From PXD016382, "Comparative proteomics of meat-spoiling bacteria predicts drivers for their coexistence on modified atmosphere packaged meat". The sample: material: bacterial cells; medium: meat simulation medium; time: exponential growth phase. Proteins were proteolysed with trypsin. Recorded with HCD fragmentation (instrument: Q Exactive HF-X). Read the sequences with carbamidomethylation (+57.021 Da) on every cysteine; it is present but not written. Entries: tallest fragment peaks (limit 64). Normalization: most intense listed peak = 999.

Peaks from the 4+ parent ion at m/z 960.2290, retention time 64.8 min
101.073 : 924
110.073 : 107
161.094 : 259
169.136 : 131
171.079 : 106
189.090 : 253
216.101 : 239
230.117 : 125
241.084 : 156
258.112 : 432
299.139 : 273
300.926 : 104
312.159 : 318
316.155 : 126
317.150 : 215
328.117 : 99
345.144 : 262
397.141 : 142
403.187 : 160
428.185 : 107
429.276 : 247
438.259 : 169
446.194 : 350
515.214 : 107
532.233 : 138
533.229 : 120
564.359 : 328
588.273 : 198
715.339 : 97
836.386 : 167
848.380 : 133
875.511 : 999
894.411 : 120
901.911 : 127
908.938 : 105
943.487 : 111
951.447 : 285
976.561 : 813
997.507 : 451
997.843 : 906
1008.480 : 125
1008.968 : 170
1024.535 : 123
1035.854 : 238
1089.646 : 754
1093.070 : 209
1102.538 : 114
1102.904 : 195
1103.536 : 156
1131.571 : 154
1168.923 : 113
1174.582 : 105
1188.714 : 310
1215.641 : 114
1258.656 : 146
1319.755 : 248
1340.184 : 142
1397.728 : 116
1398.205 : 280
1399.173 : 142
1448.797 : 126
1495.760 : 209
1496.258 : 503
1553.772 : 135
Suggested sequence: TSQESSLDPVDYSMLHYGLEHEMVITPVDYLLR (prob. 99%)
Modifications: none
Elemental formula: C170H261N41O56S2
Explained intensity: 75%
Bonds covered: 17 of 32
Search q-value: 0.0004
Fragment assignments: {"imm. Q": 101.073, "imm. H": 110.073, "a2": 161.094, "b2-H2O": 171.079, "b2": 189.090, "int. SQ": 216.101, "int. QE-CO": 230.117, "int. QE": 258.112, "b3-H2O": 299.139, "int. DPV": 312.159, "int. SLD": 316.155, "b3": 317.150, "int. SQE": 345.144, "int. SSLD": 403.187, "b4-H2O": 428.185, "y7++": 438.259, "b4": 446.194, "b5-H2O": 515.214, "b5": 533.229, "y4": 564.359, "b7-H2O": 715.339, "b8": 848.380, "y7": 875.511, "y8": 976.561, "y25+++": 997.507, "y25+++ iso1": 997.843, "y17++": 1024.535, "y26+++": 1035.854, "y9": 1089.646, "y18++": 1093.070, "y29+++": 1131.571, "y30+++": 1174.582, "y10": 1188.714, "y21++": 1258.656, "y11": 1319.755, "y22++": 1340.184, "y12": 1448.797, "y25++": 1495.760, "y25++ iso1": 1496.258}